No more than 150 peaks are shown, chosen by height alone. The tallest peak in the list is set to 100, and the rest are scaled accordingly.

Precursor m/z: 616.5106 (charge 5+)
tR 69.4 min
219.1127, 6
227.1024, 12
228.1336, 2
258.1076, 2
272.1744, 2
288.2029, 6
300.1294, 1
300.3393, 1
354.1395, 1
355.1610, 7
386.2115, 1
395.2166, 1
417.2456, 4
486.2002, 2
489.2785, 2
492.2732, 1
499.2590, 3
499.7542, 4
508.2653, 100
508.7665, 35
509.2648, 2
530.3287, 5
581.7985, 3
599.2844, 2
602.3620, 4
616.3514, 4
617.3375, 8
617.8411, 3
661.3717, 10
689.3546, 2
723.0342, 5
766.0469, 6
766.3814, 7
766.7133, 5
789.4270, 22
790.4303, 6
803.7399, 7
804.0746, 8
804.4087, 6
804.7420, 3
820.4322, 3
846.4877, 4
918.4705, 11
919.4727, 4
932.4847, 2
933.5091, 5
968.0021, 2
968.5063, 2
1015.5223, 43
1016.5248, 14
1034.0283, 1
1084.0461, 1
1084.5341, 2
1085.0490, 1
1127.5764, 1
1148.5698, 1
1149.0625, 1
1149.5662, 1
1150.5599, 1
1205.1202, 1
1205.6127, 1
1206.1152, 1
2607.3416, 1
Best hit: GEAGQNLLETMAHDRLSQSGHMLLNLSR, 90%
Mods: none
Chemical formula: C127H212N42O43S2
Matched intensity: 18%
Bonds covered: 11 of 27
Protein: E3 SUMO-protein ligase RanBP2 (Ranbp2, Q9ERU9)
Location: 336-363
Protein's organism: Mus musculus
What each peak is: 489.2785 y(4) | 602.3620 y(5) | 846.4877 y(7) | 492.2732 y(8)(2+) | 932.4847 y(16)(2+) | 968.0021 y(17)(2+) | 689.3546 y(18)(3+) | 1084.0461 y(19)(2+) | 723.0342 y(19)(3+) | 1148.5698 y(20)(2+) | 766.0469 y(20)(3+) | 1205.1202 y(21)(2+) | 803.7399 y(21)(3+) | 258.1076 b(3) | 766.3814 y(20)(3+) 13C | 766.7133 y(20)(3+) 13C2 | 804.0746 y(21)(3+) 13C | 804.4087 y(21)(3+) 13C2 | 804.7420 y(21)(3+) 13C3 | 968.5063 y(17)(2+) 13C | 1149.0625 y(20)(2+) 13C | 1149.5662 y(20)(2+) 13C2 | 1205.6127 y(21)(2+) 13C | 1206.1152 y(21)(2+) 13C2
Another precursor seems to contribute: AFPEQMLELR (2+, m/z 617.32): 219.1127 b(2) | 288.2029 y(2) | 417.2456 y(3) | 530.3287 y(4) | 661.3717 y(5) | 789.4270 y(6) | 918.4705 y(7) | 1015.5223 y(8)

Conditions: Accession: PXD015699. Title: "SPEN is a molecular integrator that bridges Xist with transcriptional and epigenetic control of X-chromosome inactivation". The sample material stems from Mus musculus. The sample: material: nuclear extract; extract: GFP-trap immunoprecipitate. The proteins had been digested by trypsin. Recorded with HCD fragmentation (instrument: Q Exactive HF-X).